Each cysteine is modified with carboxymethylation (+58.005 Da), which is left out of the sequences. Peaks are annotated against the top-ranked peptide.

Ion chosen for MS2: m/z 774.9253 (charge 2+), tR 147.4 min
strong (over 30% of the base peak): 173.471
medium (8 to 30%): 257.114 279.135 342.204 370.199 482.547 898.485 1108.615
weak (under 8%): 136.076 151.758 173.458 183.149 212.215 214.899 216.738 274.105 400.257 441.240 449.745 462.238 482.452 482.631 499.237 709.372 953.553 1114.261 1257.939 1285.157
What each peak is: 400.257 = y(4); 898.485 = y(8); 449.745 = y(8)^2; 1108.615 = y(10); 257.114 = b(2); 370.199 = b(3); 441.240 = b(4); 342.204 = a(3); 709.372 = int. PLPSWQ
Peptide: (fo)-VELAPLPSWQPVGK 40%

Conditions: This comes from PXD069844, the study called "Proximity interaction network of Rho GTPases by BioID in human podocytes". Sample from Homo sapiens. Digestion protease: trypsin. Mass spectrometer used: Orbitrap Fusion.